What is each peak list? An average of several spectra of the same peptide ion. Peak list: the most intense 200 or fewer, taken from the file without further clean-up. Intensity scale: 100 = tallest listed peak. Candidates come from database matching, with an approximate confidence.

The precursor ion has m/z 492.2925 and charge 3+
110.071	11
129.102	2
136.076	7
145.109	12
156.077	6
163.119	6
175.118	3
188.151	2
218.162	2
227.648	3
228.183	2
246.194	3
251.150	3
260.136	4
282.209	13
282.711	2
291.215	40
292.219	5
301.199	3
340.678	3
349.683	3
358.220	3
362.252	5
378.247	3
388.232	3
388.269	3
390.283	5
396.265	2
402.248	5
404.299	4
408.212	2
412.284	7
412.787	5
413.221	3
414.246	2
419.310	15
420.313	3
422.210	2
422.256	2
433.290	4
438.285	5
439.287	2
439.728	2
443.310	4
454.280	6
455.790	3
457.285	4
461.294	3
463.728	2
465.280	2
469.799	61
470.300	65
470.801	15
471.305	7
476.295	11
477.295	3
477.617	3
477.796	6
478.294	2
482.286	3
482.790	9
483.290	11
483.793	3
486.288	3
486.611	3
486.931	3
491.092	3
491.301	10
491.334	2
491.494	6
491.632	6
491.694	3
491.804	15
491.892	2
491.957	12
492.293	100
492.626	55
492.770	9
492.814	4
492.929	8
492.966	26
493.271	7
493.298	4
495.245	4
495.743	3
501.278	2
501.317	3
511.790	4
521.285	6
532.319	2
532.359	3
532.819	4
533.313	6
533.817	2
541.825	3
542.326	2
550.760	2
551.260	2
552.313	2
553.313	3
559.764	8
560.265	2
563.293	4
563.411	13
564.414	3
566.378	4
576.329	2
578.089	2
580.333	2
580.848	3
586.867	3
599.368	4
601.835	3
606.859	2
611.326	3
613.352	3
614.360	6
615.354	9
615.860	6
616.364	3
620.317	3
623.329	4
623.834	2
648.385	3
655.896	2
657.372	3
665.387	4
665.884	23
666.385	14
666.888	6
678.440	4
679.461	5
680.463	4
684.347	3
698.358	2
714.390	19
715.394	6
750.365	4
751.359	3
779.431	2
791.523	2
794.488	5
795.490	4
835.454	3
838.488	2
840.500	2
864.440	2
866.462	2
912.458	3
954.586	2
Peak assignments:
291.215	y1
563.411	y2
282.209	y2^2
678.440	y3
791.523	y4
396.265	y4^2
954.586	y5
477.796	y5^2
541.825	y6^2
615.354	y7^2
521.285	b3
684.347	b4
912.458	b6
532.819	y6-18^2
533.313	y6-17^2
218.162	a1
486.288	p-18^3
486.611	p-17^3
492.293	p^3
501.317	int. IDK[iTRAQ4plex]
136.076	immonium Y
145.109	intact tag
282.711	y2^2 M+1
292.219	y1 M+1
478.294	y5^2 M+1
492.626	p^3 M+1
533.817	y6-17^2 M+1
542.326	y6^2 M+1
564.414	y2 M+1
615.860	y7^2 M+1
616.364	y7^2 M+2
Likeliest peptide: [iTRAQ4plex]-TFQYIDK[iTRAQ4plex]K[iTRAQ4plex], near certain, 99%
Modified residues: an iTRAQ 4-plex tag on the N-terminus, an iTRAQ 4-plex tag on K7 and an iTRAQ 4-plex tag on K8 | Formula: C61[13C]9H111N14[15N]3O17 | Residues whose order the peaks leave open: none

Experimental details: Organism(s): Plasmodium falciparum. Note that fragmentation was by HCD.